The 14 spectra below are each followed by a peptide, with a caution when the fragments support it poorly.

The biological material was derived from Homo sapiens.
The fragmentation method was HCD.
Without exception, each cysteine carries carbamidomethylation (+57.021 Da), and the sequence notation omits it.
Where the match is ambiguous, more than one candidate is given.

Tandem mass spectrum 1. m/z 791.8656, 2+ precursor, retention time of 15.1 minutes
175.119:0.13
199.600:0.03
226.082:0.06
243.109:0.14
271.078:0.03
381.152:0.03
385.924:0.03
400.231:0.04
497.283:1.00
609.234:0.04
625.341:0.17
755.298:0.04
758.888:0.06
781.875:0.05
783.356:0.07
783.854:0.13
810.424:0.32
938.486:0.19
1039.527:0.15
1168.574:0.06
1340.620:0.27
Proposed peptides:
* NQGDETQGQQPPQR [99%]
Labelled peaks: 175.12 = y1 | 226.08 = b2-NH3 | 243.11 = b2 | 400.23 = y3 | 497.28 = y4 | 625.34 = y5 | 755.30 = b7-H2O | 783.36 = precursor-NH3 2+ | 783.85 = precursor-NH3 2+ isotope | 810.42 = y7 | 938.49 = y8 | 1039.53 = y9 | 1168.57 = y10 | 1340.62 = y12

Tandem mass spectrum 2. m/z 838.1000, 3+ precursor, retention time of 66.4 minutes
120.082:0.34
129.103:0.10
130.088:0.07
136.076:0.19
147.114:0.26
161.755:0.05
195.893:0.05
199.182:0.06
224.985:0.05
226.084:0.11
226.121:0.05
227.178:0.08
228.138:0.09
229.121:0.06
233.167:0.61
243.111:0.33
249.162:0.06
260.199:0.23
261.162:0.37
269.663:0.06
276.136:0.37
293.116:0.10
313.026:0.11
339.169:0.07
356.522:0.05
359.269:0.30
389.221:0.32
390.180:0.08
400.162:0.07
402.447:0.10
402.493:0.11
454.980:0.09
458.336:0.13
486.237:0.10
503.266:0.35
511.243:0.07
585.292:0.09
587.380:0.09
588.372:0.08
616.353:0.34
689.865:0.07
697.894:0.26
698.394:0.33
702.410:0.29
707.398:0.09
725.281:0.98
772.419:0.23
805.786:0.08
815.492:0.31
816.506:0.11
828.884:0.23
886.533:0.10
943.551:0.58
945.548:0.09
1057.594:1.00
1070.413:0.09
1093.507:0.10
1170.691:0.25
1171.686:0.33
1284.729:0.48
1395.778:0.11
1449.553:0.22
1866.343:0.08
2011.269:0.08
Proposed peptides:
* LDHRCRIFQN(+0.98)LDGALDEVVLK [40%]
* LDHRCRIFQNLDGALDEVVLK via the M+1 peak [35%]
* LDHRCRIFQ(+0.98)NLDGALDEVVLK [15%]
Labelled peaks (best match): 120.08 = Imm-F | 129.10 = y1-H2O | 130.09 = y1-NH3 | 147.11 = y1 | 229.12 = b2 | 260.20 = y2 | 359.27 = y3 | 389.22 = int IFQ | 458.34 = y4 | 587.38 = y5 | 702.41 = y6 | 772.42 = y14-H2O 2+ | 815.49 = y7 | 886.53 = y8 | 943.55 = y9

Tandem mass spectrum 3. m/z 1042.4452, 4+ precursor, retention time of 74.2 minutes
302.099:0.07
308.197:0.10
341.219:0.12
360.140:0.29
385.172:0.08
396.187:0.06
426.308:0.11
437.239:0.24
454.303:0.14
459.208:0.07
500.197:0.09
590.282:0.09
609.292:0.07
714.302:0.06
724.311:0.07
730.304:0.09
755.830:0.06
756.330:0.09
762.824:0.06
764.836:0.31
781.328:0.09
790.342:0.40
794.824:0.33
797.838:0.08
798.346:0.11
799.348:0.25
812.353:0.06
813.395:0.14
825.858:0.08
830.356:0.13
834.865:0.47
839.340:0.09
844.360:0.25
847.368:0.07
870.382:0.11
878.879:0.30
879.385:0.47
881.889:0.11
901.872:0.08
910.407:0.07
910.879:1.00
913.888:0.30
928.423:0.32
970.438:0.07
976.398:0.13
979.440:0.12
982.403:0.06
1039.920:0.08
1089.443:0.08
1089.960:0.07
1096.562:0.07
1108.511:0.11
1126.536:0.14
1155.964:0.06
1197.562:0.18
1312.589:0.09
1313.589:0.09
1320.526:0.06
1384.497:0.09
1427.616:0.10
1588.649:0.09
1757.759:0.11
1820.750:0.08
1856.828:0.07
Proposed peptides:
* LGLGIDEDDPTADDTSAAVTEEMPPLEGDDDTSRM(+15.99)EEVD [90%]
Labelled peaks: 302.10 = int ADD | 308.20 = int PPL | 341.22 = b4 | 360.14 = int TEE | 385.17 = int DPTA | 426.31 = a5 | 437.24 = int PPLE | 454.30 = b5 | 459.21 = int VTEE | 500.20 = int PTADD | 609.29 = int PPLEGD | 813.40 = b8 | 878.88 = y16-CH4SO 2+ | 879.39 = y16-CH4SO 2+ isotope | 901.87 = y16-H2O 2+ | 910.41 = b9-H2O | 910.88 = y16 2+ | 928.42 = b9 | 976.40 = y17 2+ | 982.40 = y8 | 1108.51 = b11-H2O | 1126.54 = b11 | 1155.96 = y20 2+ | 1197.56 = b12 | 1312.59 = b13 | 1313.59 = b13 isotope | 1320.53 = y12-CH4SO | 1427.62 = b14 | 1757.76 = b18 | 1820.75 = y16 | 1856.83 = b19

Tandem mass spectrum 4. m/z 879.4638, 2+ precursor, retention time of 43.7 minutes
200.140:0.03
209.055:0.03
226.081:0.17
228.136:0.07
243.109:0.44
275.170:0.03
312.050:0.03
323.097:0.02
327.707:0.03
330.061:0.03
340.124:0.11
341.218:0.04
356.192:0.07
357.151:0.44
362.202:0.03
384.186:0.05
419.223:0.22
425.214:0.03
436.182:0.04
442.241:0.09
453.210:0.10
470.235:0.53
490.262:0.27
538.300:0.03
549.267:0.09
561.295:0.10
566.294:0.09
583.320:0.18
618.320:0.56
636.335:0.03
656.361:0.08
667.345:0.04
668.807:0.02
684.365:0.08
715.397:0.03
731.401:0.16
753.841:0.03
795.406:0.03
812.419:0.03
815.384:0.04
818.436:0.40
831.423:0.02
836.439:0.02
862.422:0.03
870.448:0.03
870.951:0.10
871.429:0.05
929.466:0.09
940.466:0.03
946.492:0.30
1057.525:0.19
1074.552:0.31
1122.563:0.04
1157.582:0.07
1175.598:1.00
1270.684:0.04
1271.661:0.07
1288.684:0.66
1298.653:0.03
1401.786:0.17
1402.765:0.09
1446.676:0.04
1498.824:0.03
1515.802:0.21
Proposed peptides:
* NQNLLTQQSIGAAGSQK [99%]
Labelled peaks: 200.14 = int NL-CO | 226.08 = b2-NH3 | 228.14 = int NL | 243.11 = b2 | 275.17 = y2 | 340.12 = b3-NH3 | 341.22 = int NLL | 356.19 = int QNL | 357.15 = b3 | 362.20 = y3 | 419.22 = y4 | 442.24 = a4 | 453.21 = b4-NH3 | 470.24 = b4 | 490.26 = y5 | 561.30 = y6 | 566.29 = b5-NH3 | 583.32 = b5 | 618.32 = y7 | 636.34 = y13-NH3 2+ | 667.35 = b6-NH3 | 684.37 = b6 | 731.40 = y8 | 795.41 = b7-NH3 | 812.42 = b7 | 818.44 = y9 | 870.45 = precursor-H2O 2+ | 870.95 = precursor-NH3 2+ | 929.47 = y10-NH3 | 946.49 = y10 | 1057.53 = y11-NH3 | 1074.55 = y11 | 1157.58 = y12-H2O | 1175.60 = y12 | 1270.68 = y13-H2O | 1271.66 = y13-NH3 | 1288.68 = y13 | 1515.80 = y15

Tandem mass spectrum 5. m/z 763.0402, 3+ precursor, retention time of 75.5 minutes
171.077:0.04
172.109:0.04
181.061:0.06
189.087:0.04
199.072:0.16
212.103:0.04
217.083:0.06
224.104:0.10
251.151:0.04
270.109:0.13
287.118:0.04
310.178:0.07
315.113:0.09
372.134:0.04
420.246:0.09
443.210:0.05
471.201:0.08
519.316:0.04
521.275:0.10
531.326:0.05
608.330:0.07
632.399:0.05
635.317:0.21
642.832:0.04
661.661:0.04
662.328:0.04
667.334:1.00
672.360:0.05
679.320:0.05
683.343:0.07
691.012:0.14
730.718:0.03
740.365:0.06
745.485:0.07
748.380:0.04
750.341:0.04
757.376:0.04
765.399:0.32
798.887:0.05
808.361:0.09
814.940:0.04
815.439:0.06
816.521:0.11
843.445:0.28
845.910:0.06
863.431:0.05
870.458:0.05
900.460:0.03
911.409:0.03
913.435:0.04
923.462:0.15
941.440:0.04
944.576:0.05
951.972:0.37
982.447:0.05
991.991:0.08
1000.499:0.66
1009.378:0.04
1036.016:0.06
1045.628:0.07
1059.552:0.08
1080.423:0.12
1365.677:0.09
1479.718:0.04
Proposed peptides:
* ESAPGCGVWQRPVIDNPNYK [99%]
Labelled peaks: 189.09 = a2 | 199.07 = b2-H2O | 212.10 = int NP | 217.08 = b2 | 270.11 = b3-H2O | 310.18 = y2 | 315.11 = int PGC | 372.13 = int PGCG | 471.20 = int PGCGV | 521.28 = y4 | 608.33 = y10 2+ | 635.32 = y5 | 667.33 = y17 3+ | 672.36 = y11 2+ | 691.01 = y18 3+ | 750.34 = y6 | 765.40 = y12 2+ | 814.94 = y13 2+ | 815.44 = y13 2+ isotope | 843.45 = y14 2+ | 863.43 = y7 | 923.46 = y15 2+ | 951.97 = y16 2+ | 991.99 = y17-NH3 2+ | 1000.50 = y17 2+ | 1036.02 = y18 2+ | 1059.55 = y9

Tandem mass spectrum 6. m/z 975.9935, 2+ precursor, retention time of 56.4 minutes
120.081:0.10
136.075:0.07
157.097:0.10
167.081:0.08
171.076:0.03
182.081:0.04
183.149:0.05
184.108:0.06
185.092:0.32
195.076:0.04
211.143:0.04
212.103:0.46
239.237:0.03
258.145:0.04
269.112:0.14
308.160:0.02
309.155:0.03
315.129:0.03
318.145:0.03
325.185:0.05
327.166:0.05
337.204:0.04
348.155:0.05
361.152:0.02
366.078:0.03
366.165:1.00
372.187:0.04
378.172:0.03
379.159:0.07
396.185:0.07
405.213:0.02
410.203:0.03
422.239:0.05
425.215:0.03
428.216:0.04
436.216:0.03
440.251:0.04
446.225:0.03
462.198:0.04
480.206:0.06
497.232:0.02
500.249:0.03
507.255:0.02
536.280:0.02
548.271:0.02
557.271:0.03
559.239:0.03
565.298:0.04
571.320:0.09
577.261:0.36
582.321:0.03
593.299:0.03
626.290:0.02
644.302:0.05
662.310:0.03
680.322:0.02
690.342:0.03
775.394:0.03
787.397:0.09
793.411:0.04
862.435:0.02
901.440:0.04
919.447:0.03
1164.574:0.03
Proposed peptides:
* FSTSGLSISGLNPLPNPSY [99%]
Labelled peaks: 120.08 = Imm-F | 136.08 = Imm-Y | 157.10 = int PS-CO | 167.08 = int PS-H2O | 182.08 = y1 | 183.15 = int PL-CO | 184.11 = int NP-CO | 185.09 = int PS | 211.14 = int PL | 212.10 = int NP | 258.15 = int SGL | 269.11 = y2 | 308.16 = a3 | 309.16 = int PNP | 318.15 = b3-H2O | 325.19 = int LNP | 348.16 = y3-H2O | 366.17 = y3 | 372.19 = int SGLN | 396.19 = int PNPS | 422.24 = int NPLP | 462.20 = b5-H2O | 480.21 = b5 | 577.26 = y5 | 662.31 = b7-H2O | 680.32 = b7 | 690.34 = y6 | 775.39 = b8-H2O | 787.40 = y7 | 793.41 = b8 | 862.44 = b9-H2O | 901.44 = y8 | 919.45 = b10-H2O

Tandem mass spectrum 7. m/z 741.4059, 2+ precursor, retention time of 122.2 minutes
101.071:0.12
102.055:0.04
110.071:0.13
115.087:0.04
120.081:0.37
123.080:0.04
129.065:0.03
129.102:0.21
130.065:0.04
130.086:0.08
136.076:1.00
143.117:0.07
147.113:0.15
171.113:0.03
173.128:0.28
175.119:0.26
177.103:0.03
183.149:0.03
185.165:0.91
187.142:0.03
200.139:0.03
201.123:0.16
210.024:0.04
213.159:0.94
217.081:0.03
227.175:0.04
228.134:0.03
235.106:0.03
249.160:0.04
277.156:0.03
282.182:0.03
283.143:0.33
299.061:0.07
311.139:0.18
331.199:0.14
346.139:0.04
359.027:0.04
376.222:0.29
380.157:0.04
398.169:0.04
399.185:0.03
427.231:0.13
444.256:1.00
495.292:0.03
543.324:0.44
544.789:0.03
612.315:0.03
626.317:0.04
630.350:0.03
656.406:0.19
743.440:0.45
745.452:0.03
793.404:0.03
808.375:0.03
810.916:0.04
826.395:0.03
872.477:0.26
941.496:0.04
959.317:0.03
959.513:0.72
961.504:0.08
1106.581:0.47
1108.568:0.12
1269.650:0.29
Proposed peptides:
* VLYFSESLVPTAR [99%]
Labelled peaks: 102.06 = Imm-E | 120.08 = Imm-F | 136.08 = Imm-Y | 173.13 = int SL-CO | 175.12 = y1 | 185.17 = a2 | 201.12 = int SL | 213.16 = b2 | 217.08 = int SE | 235.11 = int FS | 249.16 = int LY-CO | 277.16 = int LY | 283.14 = int YF-CO | 311.14 = int YF | 376.22 = b3 | 380.16 = int YFS-H2O | 398.17 = int YFS | 427.23 = y4-NH3 | 444.26 = y4 | 543.32 = y5 | 544.79 = y10-H2O 2+ | 626.32 = y11-H2O 2+ | 656.41 = y6 | 743.44 = y7 | 826.40 = b7 | 872.48 = y8 | 941.50 = y9-H2O | 959.51 = y9 | 1106.58 = y10 | 1269.65 = y11

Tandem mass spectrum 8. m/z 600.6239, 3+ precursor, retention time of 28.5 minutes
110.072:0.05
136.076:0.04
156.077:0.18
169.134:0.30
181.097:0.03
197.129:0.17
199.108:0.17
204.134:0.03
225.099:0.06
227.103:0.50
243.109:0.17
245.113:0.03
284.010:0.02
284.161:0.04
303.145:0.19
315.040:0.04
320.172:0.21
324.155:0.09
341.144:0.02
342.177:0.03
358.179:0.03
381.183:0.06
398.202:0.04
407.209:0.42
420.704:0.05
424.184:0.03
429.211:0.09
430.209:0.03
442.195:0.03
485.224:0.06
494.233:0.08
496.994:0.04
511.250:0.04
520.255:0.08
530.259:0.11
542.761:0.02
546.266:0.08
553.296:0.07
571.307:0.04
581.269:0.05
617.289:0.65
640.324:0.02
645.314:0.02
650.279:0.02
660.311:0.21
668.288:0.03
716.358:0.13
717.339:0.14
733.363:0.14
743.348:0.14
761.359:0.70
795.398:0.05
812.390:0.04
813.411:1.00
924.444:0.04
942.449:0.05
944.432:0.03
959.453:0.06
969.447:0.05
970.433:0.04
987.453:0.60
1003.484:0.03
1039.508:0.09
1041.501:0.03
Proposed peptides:
* YRPENTPEPVSTSVSH [99%]
Labelled peaks: 110.07 = Imm-H | 136.08 = Imm-Y | 156.08 = y1 | 169.13 = int PV-CO | 181.10 = int TP-H2O | 197.13 = int PV | 199.11 = int TP | 225.10 = y2-H2O | 227.10 = int PE | 243.11 = y2 | 284.16 = int PVS | 303.15 = b2-NH3 | 320.17 = b2 | 324.16 = int PEP | 341.14 = int PEN | 342.18 = y3 | 381.18 = b6 2+ | 398.20 = y8-H2O 2+ | 407.21 = y8 2+ | 420.70 = b7-H2O 2+ | 429.21 = y4 | 442.20 = int PENT | 485.22 = b8-H2O 2+ | 494.23 = b8 2+ | 511.25 = y10-H2O 2+ | 520.26 = y10 2+ | 530.26 = y5 | 542.76 = b9 2+ | 546.27 = b4 | 571.31 = int PVSTSV | 617.29 = y6 | 660.31 = b5 | 668.29 = int PENTPE | 716.36 = y7 | 733.36 = a6 | 743.35 = b6-H2O | 761.36 = b6 | 795.40 = y8-H2O | 813.41 = y8 | 924.44 = y9-H2O | 942.45 = y9 | 959.45 = a8 | 969.45 = b8-H2O | 970.43 = b8-NH3 | 987.45 = b8 | 1039.51 = y10

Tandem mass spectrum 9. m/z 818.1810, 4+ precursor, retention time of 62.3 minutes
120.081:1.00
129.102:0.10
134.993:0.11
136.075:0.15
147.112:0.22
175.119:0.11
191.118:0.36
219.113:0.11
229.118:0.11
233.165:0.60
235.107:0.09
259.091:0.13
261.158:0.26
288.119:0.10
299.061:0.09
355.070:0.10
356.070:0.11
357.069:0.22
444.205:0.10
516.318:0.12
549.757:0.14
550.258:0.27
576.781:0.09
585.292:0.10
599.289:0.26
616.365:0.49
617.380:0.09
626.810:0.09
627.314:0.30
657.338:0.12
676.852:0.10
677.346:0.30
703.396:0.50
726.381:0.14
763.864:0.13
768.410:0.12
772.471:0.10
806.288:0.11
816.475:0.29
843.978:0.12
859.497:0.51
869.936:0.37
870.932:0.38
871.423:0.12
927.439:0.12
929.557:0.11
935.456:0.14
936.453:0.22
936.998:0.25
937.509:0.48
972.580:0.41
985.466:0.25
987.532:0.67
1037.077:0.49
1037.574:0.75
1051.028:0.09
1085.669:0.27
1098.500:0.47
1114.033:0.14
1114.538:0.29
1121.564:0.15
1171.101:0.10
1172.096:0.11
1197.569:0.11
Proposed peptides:
* FPEHTIMAGNVVTGEMVEELILSGADIIKVG [90%]
Labelled peaks: 120.08 = Imm-F | 288.12 = int TGE | 549.76 = b10 2+ | 599.29 = b11 2+ | 772.47 = y8 | 843.98 = y16 2+ | 859.50 = y9 | 927.44 = b8 | 937.00 = y18 2+ | 937.51 = y18 2+ isotope | 972.58 = y10 | 987.53 = y19 2+ | 1037.08 = y20 2+ | 1037.57 = y20 2+ isotope | 1085.67 = y11 | 1098.50 = b10 | 1197.57 = b11

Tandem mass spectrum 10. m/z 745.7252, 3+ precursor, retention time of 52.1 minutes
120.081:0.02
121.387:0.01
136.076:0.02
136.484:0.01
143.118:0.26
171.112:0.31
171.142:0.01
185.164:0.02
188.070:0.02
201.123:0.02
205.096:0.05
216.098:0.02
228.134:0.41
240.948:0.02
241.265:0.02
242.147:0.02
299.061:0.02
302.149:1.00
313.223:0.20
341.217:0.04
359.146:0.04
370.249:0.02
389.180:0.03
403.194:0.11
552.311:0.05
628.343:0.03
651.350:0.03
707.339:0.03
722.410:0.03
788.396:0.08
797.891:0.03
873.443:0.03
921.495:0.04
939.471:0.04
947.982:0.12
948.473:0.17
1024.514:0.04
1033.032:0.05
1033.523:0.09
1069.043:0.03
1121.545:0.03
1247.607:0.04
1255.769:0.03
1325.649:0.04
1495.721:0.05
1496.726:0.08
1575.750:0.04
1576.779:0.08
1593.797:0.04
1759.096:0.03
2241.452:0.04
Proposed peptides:
* VAGLGGTLAGLSVEHVHSFTPW [90%]
Labelled peaks: 120.08 = Imm-F | 143.12 = a2 | 171.11 = b2 | 201.12 = int LS | 205.10 = y1 | 216.10 = int GGT | 228.13 = b3 | 302.15 = y2 | 313.22 = a4 | 341.22 = b4 | 403.19 = y3 | 722.41 = b9-H2O | 947.98 = y18 2+ | 1033.03 = y20 2+ | 1325.65 = y11 | 1495.72 = y13 | 1496.73 = y13 isotope

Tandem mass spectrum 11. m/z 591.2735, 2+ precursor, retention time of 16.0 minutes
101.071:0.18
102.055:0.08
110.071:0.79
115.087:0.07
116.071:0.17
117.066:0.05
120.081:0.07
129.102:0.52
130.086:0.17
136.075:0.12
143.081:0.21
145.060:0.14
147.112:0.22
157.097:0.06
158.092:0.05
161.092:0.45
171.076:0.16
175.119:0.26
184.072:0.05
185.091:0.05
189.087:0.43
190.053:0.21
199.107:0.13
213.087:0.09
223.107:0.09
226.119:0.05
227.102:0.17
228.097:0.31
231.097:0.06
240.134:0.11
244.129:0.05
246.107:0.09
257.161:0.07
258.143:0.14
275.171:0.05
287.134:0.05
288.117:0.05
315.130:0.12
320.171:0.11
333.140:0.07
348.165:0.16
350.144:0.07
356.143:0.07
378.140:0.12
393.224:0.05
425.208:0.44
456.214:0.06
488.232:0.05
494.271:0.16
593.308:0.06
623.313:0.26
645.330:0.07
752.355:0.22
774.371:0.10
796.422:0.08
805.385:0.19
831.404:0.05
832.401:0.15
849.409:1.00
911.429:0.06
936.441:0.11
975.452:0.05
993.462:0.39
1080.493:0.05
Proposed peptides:
* TSGSPEETAFR [99%]
Labelled peaks: 102.06 = Imm-E | 117.07 = int SG-CO | 120.08 = Imm-F | 145.06 = int SG | 157.10 = int SP-CO | 158.09 = y1-NH3 | 161.09 = a2 | 171.08 = b2-H2O | 175.12 = y1 | 185.09 = int SP | 189.09 = b2 | 199.11 = int PE-CO | 213.09 = int ET-H2O | 227.10 = int PE | 228.10 = b3-H2O | 231.10 = int ET | 246.11 = b3 | 315.13 = b4-H2O | 333.14 = b4 | 356.14 = int PEE | 393.22 = y3 | 425.21 = y7 2+ | 488.23 = y9-H2O 2+ | 494.27 = y4 | 623.31 = y5 | 752.36 = y6 | 831.40 = y7-H2O | 849.41 = y7 | 936.44 = y8 | 975.45 = y9-H2O | 993.46 = y9 | 1080.49 = y10

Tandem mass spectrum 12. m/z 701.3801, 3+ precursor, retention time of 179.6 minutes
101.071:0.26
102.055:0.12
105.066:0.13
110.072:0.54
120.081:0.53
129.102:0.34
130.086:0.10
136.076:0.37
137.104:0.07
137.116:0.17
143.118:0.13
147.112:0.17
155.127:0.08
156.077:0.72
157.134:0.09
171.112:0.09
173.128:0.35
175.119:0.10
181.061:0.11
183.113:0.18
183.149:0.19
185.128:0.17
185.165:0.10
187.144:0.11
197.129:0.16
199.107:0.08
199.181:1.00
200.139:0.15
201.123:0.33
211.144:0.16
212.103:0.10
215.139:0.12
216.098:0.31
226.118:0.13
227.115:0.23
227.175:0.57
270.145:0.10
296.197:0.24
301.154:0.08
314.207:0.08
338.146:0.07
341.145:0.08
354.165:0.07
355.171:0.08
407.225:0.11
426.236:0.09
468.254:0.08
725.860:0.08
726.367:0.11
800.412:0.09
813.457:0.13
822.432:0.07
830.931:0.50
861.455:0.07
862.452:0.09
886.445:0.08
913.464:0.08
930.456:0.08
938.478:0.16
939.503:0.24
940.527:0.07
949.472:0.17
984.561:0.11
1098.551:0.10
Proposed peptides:
* LLSQPISQHGQLANFLQAH [99%]
Labelled peaks: 101.07 = Imm-Q | 110.07 = Imm-H | 120.08 = Imm-F | 156.08 = y1 | 157.13 = int LA-CO | 173.13 = int LS-CO | 183.11 = int LS-H2O | 183.15 = int PI-CO | 185.13 = int LA | 199.18 = a2 | 201.12 = int LS | 211.14 = int PI | 216.10 = int SQ | 226.12 = y4-NH3 2+ | 227.12 = y2 | 227.18 = b2 | 296.20 = b3-H2O | 314.21 = b3 | 338.15 = y3-NH3 | 355.17 = y3 | 426.24 = int LSQP | 468.25 = y4 | 725.86 = y13 2+ | 726.37 = y13 2+ isotope | 800.41 = y7 | 822.43 = y15-NH3 2+ | 830.93 = y15 2+ | 886.45 = y16-NH3 2+ | 938.48 = y17 2+ | 1098.55 = y10

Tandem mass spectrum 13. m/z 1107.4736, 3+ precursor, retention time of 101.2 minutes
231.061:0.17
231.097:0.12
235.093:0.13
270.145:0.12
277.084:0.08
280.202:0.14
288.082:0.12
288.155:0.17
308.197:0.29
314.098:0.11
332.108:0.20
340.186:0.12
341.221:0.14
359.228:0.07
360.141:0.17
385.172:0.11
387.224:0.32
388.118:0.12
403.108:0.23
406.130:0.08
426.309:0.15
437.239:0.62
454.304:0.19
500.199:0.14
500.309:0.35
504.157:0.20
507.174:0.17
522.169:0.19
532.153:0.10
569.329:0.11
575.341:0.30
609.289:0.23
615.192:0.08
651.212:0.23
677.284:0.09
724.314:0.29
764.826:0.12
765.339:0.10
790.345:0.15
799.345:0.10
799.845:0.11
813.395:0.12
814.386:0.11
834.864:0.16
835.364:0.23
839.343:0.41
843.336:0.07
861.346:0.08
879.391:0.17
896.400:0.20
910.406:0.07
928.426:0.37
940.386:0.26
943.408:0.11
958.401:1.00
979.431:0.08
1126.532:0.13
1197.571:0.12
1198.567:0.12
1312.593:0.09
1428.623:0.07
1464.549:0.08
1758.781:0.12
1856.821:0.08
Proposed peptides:
* LGLGIDEDDPTADDTSAAVTEEM(+15.99)PPLEGDDDT [90%]
Labelled peaks: 235.09 = y2 | 270.15 = int PTA | 288.08 = int GDD | 308.20 = int PPL | 332.11 = y3-H2O | 340.19 = int PLE | 341.22 = b4 | 360.14 = int TEE | 385.17 = int DPTA | 388.12 = int EEM(+15.99)-H2O | 403.11 = int GDDD | 406.13 = int EEM(+15.99) | 426.31 = a5 | 437.24 = int PPLE | 454.30 = b5 | 500.20 = int PTADD | 504.16 = y5-H2O | 507.17 = int TEEM(+15.99) | 522.17 = y5 | 569.33 = b6 | 609.29 = int PPLEGD | 651.21 = y6 | 813.40 = b8 | 843.34 = y8-H2O | 861.35 = y8 | 910.41 = b9-H2O | 928.43 = b9 | 940.39 = y9-H2O | 958.40 = y9 | 1126.53 = b11 | 1197.57 = b12 | 1198.57 = b12 isotope | 1312.59 = b13 | 1856.82 = b19

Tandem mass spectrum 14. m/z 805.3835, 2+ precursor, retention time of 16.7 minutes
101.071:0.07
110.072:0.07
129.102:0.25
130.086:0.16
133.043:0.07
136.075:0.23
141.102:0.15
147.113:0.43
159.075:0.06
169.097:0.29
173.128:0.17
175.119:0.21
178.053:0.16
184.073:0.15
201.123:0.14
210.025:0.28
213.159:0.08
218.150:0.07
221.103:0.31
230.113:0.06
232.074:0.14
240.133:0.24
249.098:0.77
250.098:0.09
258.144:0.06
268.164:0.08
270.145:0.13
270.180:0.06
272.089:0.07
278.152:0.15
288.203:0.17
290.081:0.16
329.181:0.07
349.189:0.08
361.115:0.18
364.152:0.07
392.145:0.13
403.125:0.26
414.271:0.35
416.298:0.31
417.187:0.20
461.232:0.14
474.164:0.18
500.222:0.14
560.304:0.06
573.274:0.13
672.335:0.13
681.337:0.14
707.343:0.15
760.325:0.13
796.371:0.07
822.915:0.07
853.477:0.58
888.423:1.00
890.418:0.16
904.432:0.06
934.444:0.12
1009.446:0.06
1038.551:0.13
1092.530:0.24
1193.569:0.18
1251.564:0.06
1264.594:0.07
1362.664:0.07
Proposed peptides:
* (-17.03)-QHPATGTGAVQTEAMK [90%]
Labelled peaks: 101.07 = Imm-Q | 110.07 = Imm-H | 129.10 = y1-H2O | 130.09 = y1-NH3 | 147.11 = y1 | 221.10 = a2 | 230.11 = int ATG | 232.07 = b2-NH3 | 249.10 = b2 | 270.15 = int PAT | 278.15 = y2 | 329.18 = int VQT | 349.19 = y3 | 417.19 = b4 | 500.22 = b5-H2O | 672.34 = y14-H2O 2+ | 681.34 = y14 2+ | 707.34 = y6 | 796.37 = precursor-H2O 2+ | 1092.53 = y11 | 1193.57 = y12